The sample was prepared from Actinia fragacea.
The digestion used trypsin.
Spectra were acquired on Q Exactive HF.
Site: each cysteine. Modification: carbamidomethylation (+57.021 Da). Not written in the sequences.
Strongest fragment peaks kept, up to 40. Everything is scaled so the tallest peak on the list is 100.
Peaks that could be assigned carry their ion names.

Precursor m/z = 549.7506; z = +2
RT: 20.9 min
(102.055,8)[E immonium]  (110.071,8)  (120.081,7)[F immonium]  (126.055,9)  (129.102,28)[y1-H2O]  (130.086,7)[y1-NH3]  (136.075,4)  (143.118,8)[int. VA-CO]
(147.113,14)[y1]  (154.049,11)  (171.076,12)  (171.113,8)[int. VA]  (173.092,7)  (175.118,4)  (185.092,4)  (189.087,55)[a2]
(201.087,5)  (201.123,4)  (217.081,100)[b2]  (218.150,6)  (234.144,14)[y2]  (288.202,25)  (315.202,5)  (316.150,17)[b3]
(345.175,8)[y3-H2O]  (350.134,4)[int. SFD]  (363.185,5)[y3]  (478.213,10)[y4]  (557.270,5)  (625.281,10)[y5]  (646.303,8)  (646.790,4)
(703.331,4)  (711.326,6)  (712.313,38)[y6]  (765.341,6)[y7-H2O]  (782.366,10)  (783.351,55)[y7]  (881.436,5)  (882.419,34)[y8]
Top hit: SEVASFDQ[Deamidated]SK, 99%
Chemical formula: C46H71N11O20 | Matched intensity: 75% | Bonds covered: 8 of 9 | From protein: Microtubule-associated protein futsch-like (LOC116298974, A0A6P8ICI1) | Residues: 278-287 | Measured neutral mass: 1097.487 Da | Order not fixed by the main ion series: S1-E2